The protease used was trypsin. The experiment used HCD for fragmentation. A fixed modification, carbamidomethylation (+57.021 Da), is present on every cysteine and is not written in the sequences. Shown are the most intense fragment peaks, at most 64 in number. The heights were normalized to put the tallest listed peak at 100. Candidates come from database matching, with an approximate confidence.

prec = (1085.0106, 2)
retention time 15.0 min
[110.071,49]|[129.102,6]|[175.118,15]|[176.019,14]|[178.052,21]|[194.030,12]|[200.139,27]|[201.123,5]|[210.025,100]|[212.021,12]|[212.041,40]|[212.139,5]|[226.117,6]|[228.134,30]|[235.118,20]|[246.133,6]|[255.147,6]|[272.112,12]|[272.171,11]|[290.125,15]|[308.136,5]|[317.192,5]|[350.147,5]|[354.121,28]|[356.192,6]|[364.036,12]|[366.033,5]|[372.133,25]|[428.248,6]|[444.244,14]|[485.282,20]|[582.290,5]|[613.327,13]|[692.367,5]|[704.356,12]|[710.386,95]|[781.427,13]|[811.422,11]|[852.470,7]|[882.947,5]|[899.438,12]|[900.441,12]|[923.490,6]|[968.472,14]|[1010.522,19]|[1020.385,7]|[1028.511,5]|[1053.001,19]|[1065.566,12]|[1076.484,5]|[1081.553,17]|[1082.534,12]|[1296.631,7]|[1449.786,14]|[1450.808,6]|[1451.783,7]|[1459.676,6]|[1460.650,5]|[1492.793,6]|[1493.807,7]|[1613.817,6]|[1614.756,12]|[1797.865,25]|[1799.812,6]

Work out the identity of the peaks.
175.12 is y1; 317.19 is y3; 485.28 is y5; 613.33 is y6; 710.39 is y7; 781.43 is y8; 852.47 is y9; 923.49 is y10; 1010.52 is y11; 1081.55 is y12; 1613.82 is y17; 1797.87 is y19; 899.44 is y19++; 372.13 is b3; 308.14 is b3-CH4SO; 354.12 is b3-H2O; 1053.00 is precursor-CH4SO++; 1076.48 is precursor-NH3++; 110.07 is immonium H

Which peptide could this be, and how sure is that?
* M(+15.99)SHPSGPYSQASAAAPQPAAAR: 99%

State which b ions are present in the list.
b3.

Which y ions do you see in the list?
y1, y3, y5, y6, y7, y8, y9, y10, y11, y12, y17 and y19.